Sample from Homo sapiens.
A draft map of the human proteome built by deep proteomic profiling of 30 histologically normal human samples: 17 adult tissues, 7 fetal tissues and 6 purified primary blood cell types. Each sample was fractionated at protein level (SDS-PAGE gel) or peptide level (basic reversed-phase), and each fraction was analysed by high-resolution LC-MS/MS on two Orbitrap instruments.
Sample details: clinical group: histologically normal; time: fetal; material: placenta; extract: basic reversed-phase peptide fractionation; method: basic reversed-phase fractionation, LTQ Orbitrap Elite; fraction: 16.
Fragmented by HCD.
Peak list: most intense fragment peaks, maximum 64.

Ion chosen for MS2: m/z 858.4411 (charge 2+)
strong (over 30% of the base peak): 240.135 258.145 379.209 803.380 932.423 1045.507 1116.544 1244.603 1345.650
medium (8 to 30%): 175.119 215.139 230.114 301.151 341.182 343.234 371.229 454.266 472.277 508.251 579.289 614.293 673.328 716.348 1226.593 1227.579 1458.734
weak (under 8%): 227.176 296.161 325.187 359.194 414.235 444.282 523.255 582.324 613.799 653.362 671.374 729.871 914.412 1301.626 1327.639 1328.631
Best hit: GSLLTQALESHAEGFR
Probability correct: 99%
Modified residues: none
Calculated monoisotopic mass: 1714.8638 Da
Protein: Mannosyl-oligosaccharide glucosidase (MOGS, Q13724)
Position in protein: 354-369
Species: Homo sapiens
Order taken from the database: G1-L3, G14-F15
Fragment assignments: {"y1": 175.119, "internal LT": 215.139, "internal LL": 227.176, "internal TQ": 230.114, "b3-H2O": 240.135, "b3": 258.145, "internal TQA": 301.151, "a4": 343.234, "b4": 371.229, "y3": 379.209, "internal LTQA": 414.235, "a5": 444.282, "b5-H2O": 454.266, "b5": 472.277, "y4": 508.251, "y9++": 523.255, "y5": 579.289, "b6-H2O": 582.324, "y11-H2O++": 613.799, "y11-NH3++": 614.293, "b7-H2O": 653.362, "b7": 671.374, "y12++": 673.328, "y6": 716.348, "y13++": 729.871, "y7": 803.380, "y8-H2O": 914.412, "y8": 932.423, "y9": 1045.507, "y10": 1116.544, "y11-H2O": 1226.593, "y11-NH3": 1227.579, "y11": 1244.603, "y12-H2O": 1327.639, "y12-NH3": 1328.631, "y12": 1345.650, "y13": 1458.734}